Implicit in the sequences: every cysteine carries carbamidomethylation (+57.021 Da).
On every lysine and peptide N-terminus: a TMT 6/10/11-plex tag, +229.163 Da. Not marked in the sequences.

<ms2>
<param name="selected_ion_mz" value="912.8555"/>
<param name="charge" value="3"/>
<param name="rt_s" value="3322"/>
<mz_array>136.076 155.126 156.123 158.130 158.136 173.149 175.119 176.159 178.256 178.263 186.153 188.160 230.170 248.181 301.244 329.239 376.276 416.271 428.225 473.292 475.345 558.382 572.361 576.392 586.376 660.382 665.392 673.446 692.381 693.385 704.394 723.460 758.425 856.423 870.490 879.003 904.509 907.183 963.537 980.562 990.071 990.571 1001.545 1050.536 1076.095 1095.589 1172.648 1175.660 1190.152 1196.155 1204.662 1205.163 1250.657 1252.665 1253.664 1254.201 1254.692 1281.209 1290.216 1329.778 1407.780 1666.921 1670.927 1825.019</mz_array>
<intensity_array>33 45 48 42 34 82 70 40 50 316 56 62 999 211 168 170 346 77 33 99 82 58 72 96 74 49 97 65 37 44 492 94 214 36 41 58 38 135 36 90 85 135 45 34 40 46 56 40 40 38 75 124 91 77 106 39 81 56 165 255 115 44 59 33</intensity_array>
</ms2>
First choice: VSGLGDKVDVGRDQEFTVK
Certainty: 99%
Formula: C112[13C]12H205N28[15N]3O37
Matched intensity: 66%
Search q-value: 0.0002
Precursor neutral mass: 2735.545 Da
Stretches of unproven order: G5-D6, K7-D9, V10-R12, Q14-E15
Peaks accounted for: 230.17 (whole tag), 704.39 (y10++), 376.28 (y1), 1329.78 (b9), 758.43 (b6), 329.24 (b1), 301.24 (a1), 990.57 (y13++ iso1), 907.18 (p-NH3+++), 1205.16 (y18++ iso1), 1407.78 (y10), 473.29 (b3), 665.39 (b9++), 576.39 (y3), 723.46 (y4), 980.56 (y6), 990.07 (y13++), 475.35 (y2), 416.27 (b2), 1204.66 (y18++), 586.38 (b4), 572.36 (internal DKV), 558.38 (y3-H2O), 879.00 (b13++), 1095.59 (y7), 870.49 (b13-NH3++), 1076.10 (y15++), 1196.16 (y18-NH3++), 963.54 (y6-NH3), 428.23 (internal DVGR)

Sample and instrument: The sample was obtained from Cricetulus griseus. Sample details: tmt channels: CHO-K1-IgG cells, CHL-YN-IgG cells, lung tissue (triplicates); fraction: 12. The protease used was trypsin. MS2 spectra: HCD, acquired on Orbitrap Fusion Lumos.